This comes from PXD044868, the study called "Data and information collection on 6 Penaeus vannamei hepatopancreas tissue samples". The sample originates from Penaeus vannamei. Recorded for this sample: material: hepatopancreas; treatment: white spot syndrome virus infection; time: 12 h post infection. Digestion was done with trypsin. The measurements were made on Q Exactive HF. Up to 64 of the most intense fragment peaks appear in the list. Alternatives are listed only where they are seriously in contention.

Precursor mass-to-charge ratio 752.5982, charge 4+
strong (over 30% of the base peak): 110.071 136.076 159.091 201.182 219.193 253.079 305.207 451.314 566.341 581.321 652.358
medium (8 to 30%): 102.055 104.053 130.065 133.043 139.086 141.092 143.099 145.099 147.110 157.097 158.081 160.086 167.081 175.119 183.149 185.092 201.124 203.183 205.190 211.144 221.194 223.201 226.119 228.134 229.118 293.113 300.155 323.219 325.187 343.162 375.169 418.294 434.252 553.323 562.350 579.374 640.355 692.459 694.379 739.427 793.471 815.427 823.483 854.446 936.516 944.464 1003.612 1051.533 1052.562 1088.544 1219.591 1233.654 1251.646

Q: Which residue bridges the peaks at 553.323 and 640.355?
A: The observed gap, 87.032, agrees with the residue mass of serine (S), 87.032.

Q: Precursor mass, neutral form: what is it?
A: 3006.364 Da. Working: subtract the proton mass 1.00728 from the m/z, then multiply by 4.

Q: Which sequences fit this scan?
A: [iTRAQ8plex]-EFAYEPSEC[Carbamidomethyl]WNAMSFDVSHLQR
Assignment confidence: confident, 99%
Close rivals: -

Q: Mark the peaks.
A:
102.055: imm E
104.053: imm M
110.071: imm H
133.043: imm C(cam)
136.076: imm Y
159.091: imm W
175.119: y1
434.252: b1
553.323: y4
581.321: b2
640.355: y5
652.358: b3
739.427: y6
815.427: b4
854.446: y7
944.464: b5
1088.544: y9
1219.591: y10

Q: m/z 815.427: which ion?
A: Identity of m/z 815.427: b4 - the first 4 residues (EFAY), charge 1+.

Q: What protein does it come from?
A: Hemolymph clottable protein (A8DR94), residues 1403 to 1424; number of other genes with the same peptide: 1.